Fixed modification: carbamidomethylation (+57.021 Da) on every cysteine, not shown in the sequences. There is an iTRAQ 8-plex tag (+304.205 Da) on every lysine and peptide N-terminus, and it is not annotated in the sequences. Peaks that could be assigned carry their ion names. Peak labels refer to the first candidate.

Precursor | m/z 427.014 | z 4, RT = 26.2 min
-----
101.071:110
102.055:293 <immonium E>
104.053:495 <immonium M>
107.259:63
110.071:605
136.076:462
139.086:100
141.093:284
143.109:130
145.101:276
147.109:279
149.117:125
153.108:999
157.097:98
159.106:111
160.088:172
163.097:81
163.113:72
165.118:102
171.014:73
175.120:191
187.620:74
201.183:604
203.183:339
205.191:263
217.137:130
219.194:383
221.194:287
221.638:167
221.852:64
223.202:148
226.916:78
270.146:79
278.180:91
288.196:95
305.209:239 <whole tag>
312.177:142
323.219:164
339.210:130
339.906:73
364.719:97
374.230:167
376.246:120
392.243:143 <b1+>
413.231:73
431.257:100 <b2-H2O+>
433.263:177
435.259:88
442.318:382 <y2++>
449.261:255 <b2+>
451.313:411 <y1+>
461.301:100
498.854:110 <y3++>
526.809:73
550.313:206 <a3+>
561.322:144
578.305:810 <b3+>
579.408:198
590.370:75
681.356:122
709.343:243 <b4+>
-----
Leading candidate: SGEMIKK - 0.99
Modified residues: only the fixed ones | Chemical formula: C54[13C]21H133N18[15N]3O20S | Intensity explained: 29%

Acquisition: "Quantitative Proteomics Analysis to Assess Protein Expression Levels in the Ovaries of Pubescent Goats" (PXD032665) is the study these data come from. Species sampled: Capra hircus. Experimental condition: strain: Anhui white goat; material: ovary; itraq mix: prepubertal and pubertal ovaries. Proteolysis was carried out with trypsin. Note that the instrument was Q Exactive HF.